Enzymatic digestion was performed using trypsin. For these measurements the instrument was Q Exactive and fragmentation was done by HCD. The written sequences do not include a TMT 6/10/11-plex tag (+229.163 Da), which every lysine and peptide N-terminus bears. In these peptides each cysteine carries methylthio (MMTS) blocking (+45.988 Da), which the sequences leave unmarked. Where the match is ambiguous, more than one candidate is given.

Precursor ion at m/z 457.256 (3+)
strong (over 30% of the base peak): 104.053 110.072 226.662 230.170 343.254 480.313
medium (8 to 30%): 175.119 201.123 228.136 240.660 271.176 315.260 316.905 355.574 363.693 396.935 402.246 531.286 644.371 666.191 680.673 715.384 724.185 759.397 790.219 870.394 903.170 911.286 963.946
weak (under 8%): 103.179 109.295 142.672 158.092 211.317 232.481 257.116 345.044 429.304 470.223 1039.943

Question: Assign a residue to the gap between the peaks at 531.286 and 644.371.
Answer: The gap comes to 113.085. The residue that fits is leucine or isoleucine (L/I), residue mass 113.084.

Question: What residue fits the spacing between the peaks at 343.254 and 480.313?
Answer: The separation is 137.059, consistent with histidine (H) at residue mass 137.059.

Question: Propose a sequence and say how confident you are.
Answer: {"LHMDIENLR": "firm, 99%"}

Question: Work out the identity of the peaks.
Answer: 104.05 [immonium M], 110.07 [immonium H], 158.09 [y1-NH3], 175.12 [y1], 228.14 [internal-NL], 230.17 [whole tag], 240.66 [b2^2], 271.18 [y2-NH3], 315.26 [a1], 343.25 [b1], 363.69 [b4^2], 402.25 [y3], 480.31 [b2], 531.29 [y4], 644.37 [y5], 759.40 [y6]

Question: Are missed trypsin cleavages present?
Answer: There are none.

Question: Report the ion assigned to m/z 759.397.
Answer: m/z 759.397 is y6: the last 6 residues (DIENLR), charge 1+.

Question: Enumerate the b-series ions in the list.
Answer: b1, b2 and b4.

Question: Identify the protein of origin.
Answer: Sarcolemmal membrane-associated protein (SLMAP, Q28623), residues 497 to 505.